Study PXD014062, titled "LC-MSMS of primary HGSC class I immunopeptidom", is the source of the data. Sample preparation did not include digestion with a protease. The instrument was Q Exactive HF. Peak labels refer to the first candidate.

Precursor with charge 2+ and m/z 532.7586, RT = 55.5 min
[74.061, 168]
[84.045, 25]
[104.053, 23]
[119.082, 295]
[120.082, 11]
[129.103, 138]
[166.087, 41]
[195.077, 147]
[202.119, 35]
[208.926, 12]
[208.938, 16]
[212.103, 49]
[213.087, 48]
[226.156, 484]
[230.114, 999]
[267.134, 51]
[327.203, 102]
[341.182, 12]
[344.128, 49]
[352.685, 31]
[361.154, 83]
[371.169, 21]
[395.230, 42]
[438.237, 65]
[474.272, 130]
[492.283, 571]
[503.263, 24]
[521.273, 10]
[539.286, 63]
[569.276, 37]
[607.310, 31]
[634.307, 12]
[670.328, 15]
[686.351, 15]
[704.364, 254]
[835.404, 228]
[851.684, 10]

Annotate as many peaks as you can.
y1 +F 166.087, y2 +T 267.134, y3 +K 395.230, y4 +P 492.283, y5 +D 607.310, y6 +P 704.364, y6²⁺ 352.685, y7 +M 835.404, b2 +TQ 230.114, b3 +M 361.154, y4-H2O 474.272, y6-H2O 686.351, b2-H2O 212.103, b2-NH3 213.087, b3-NH3 344.128, a1 74.061, a2 202.119, internal-PK 226.156, internal-PKT 327.203, internal-DPK 341.182, internal-PDPK 438.237, internal-PDPKT 539.286, imm. Q-NH3 84.045, imm. M 104.053, imm. F 120.082

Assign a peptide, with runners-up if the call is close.
TQMPDPKTF
Probability: 0.99